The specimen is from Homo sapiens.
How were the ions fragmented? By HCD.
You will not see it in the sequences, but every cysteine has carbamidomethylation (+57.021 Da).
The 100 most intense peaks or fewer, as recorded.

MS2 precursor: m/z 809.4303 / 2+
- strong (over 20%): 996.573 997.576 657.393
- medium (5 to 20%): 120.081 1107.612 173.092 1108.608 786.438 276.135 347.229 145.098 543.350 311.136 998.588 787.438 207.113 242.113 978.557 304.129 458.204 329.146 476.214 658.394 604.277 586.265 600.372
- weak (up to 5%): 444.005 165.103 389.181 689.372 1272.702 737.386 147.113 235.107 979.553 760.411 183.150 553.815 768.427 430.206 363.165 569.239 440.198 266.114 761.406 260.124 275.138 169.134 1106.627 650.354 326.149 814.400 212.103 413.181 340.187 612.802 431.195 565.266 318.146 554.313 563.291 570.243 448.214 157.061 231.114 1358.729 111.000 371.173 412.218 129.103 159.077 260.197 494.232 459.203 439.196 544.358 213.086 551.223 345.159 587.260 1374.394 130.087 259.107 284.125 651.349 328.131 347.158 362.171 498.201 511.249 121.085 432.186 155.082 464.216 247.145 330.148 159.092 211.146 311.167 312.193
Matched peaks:
* 147.113 = y1 +K
* 260.197 = y2 +L
* 347.229 = y3 +S
* 543.350 = y5 +PV
* 600.372 = y6 +G
* 657.393 = y7 +G
* 786.438 = y8 +E
* 996.573 = y10 +PI
* 1358.729 = y13 +SFQ
* 173.092 = b2 +TA
* 260.124 = b3 +S
* 347.158 = b4 +S
* 129.103 = y1-18
* 130.087 = y1-17
* 768.427 = y8-18
* 978.557 = y10-18
* 1106.627 = y11-18
* 1107.612 = y11-17
* 553.815 = y11-18(2+)
* 155.082 = b2-18
* 242.113 = b3-18
* 329.146 = b4-18
* 476.214 = b5-18
* 604.277 = b6-18
* 145.098 = a2
* 159.077 = internal-AS
* 183.150 = internal-PI-28
* 207.113 = internal-SF-28
* 211.146 = internal-PI
* 212.103 = internal-GGP
* 235.107 = internal-SF
* 276.135 = internal-FQ
* 340.187 = internal-PIE
* 345.159 = internal-SFQ-18
* 363.165 = internal-SFQ
* 120.081 = imm F
* 121.085 = imm F iso1
* 330.148 = b4-18 iso1
* 544.358 = y5 iso1
* 554.313 = y11-18(2+) iso1
* 658.394 = y7 iso1
* 787.438 = y8 iso1
* 979.553 = y10-18 iso1
* 997.576 = y10 iso1
* 998.588 = y10 iso2
* 1108.608 = y11-17 iso1
Sequence: TASSFQPIEGGPVSLK (almost certain)